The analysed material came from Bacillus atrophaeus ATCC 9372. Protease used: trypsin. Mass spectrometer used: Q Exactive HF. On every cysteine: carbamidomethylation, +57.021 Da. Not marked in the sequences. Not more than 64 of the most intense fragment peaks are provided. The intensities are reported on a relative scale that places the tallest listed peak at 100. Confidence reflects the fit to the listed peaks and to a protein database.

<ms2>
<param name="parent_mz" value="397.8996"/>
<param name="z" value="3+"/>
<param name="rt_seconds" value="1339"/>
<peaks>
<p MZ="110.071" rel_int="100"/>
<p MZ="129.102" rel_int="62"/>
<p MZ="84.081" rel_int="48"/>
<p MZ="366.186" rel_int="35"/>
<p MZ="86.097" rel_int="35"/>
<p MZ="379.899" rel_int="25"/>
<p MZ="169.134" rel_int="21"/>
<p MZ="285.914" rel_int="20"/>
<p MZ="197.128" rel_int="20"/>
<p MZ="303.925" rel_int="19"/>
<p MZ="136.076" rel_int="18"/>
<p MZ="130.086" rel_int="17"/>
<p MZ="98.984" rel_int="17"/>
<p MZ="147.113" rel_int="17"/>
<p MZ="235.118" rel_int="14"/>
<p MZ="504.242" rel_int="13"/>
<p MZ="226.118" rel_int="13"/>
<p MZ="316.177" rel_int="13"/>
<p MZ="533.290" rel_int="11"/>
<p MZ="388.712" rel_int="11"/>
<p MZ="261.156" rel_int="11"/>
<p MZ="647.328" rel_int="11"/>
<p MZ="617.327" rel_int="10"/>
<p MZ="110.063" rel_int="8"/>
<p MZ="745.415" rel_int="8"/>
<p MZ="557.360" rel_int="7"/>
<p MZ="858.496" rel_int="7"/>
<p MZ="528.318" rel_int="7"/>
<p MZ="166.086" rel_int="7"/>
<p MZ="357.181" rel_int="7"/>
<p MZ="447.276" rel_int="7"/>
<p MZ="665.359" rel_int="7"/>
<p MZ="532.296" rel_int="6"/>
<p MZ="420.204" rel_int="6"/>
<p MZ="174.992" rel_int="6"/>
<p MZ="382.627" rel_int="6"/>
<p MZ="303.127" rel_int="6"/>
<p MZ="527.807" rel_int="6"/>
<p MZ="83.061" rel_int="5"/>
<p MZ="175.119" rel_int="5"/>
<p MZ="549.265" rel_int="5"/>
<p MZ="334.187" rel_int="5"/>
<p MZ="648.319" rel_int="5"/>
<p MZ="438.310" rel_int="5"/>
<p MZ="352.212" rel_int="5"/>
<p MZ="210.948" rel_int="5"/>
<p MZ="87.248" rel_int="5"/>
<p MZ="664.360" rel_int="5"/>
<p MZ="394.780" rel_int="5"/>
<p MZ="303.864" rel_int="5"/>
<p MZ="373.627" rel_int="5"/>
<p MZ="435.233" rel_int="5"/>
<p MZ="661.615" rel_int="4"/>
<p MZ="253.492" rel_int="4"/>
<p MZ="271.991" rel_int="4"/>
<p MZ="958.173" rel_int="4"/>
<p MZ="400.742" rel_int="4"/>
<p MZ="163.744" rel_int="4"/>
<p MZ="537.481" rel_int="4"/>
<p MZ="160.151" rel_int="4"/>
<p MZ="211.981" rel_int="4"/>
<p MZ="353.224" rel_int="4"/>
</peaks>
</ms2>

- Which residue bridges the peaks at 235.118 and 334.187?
  Measured gap 99.069 versus residue mass 99.068: a match to valine (V).

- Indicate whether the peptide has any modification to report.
  None.

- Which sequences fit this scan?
  HPVIKIDQNK
Posterior probability: 99%
Close rivals: none

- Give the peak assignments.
  y1 147.113
y2 261.156
y4 504.242
y5 617.327
y6 745.415
y7 858.496
y9^2 527.807
y9^3 352.212
b2 235.118
b3 334.187
b4 447.276
y1-H2O 129.102
y1-NH3 130.086
b3-H2O 316.177
b5-H2O 557.360
int PVIK 438.310
imm(K-NH3) 84.081
imm(L/I) 86.097
imm(H) 110.071